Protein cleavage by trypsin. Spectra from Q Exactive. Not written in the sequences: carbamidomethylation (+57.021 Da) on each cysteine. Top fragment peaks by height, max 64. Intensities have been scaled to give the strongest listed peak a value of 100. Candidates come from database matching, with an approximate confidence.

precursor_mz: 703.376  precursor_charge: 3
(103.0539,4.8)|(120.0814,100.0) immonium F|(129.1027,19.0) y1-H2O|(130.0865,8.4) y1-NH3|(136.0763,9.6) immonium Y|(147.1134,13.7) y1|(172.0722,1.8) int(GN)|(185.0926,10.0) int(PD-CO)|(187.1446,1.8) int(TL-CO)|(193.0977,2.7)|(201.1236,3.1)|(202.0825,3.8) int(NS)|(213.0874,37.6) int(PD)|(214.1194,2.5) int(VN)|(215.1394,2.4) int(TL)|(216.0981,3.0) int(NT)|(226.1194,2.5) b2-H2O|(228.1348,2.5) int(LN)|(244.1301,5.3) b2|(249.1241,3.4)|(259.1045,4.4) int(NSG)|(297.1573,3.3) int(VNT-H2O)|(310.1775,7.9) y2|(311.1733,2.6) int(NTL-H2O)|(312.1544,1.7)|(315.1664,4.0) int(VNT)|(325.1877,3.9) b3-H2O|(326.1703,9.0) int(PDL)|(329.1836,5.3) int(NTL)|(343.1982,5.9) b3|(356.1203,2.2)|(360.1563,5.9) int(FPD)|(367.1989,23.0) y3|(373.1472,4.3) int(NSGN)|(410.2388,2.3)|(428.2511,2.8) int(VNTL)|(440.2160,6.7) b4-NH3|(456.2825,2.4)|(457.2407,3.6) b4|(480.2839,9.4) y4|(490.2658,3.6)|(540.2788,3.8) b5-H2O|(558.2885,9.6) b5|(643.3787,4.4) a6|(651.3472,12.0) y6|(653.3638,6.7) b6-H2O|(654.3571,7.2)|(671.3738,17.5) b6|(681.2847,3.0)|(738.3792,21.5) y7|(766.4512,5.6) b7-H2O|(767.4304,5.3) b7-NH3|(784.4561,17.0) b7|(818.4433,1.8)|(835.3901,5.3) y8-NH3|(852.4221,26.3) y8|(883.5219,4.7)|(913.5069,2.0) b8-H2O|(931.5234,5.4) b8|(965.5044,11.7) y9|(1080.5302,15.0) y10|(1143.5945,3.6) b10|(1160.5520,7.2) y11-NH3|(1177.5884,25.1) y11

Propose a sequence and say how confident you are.
DKVNTLIFPDLNSGNIGYK, 0.99

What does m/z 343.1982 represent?
m/z 343.1982 is identified as b3, representing the first 3 residues (DKV), charge 1+.

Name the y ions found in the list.
y1, y2, y3, y4, y6, y7, y8, y9, y10 and y11.

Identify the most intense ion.
m/z 120.0814 is identified as immonium F, representing the immonium ion of phenylalanine.

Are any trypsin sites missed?
After K2; 1 in total.